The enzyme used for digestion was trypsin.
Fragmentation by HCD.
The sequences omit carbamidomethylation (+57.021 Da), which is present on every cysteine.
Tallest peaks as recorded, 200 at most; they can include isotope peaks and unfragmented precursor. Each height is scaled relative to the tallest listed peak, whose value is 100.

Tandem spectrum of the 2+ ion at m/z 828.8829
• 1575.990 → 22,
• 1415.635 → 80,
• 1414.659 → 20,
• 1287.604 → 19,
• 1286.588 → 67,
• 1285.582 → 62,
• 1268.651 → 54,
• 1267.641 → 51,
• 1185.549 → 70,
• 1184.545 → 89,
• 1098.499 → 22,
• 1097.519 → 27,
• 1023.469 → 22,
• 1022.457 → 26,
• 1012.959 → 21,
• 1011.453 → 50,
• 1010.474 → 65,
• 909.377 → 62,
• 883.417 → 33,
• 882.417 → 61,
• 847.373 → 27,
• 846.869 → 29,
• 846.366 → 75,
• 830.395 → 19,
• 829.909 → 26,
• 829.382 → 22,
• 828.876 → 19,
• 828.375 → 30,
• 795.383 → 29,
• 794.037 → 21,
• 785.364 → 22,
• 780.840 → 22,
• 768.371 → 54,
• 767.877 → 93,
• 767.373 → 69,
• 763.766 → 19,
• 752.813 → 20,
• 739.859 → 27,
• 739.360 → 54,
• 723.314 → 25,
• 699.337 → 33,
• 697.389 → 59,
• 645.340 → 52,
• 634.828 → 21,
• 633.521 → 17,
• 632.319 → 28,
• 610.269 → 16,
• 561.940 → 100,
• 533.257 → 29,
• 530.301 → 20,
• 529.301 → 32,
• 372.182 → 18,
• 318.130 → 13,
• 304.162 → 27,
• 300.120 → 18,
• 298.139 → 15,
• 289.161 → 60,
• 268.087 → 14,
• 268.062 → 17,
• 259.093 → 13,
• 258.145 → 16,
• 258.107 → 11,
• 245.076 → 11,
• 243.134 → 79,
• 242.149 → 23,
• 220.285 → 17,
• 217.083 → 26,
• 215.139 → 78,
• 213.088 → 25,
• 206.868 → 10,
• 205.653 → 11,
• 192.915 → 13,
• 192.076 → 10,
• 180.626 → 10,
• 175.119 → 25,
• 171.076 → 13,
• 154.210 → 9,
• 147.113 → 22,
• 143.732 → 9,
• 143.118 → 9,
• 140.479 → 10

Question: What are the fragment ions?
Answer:
- 147.113: y1
- 215.139: a2
- 243.134: b2
- 258.145: y2-NH3
- 300.120: int. ETS-H2O
- 318.130: int. ETS
- 372.182: b3
- 533.257: y4
- 632.319: y5
- 795.383: y6
- 882.417: y7
- 883.417: y7+i
- 1010.474: y8
- 1097.519: y9
- 1184.545: y10
- 1185.549: y10+i
- 1285.582: y11
- 1286.588: y11+i
- 1414.659: y12

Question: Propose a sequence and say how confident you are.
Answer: LQ(+0.98)ETSSQSYVEEQK
Confidence: 99%

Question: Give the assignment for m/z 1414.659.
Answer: Identity of m/z 1414.659: y12 - the last 12 residues (ETSSQSYVEEQK), charge 1+.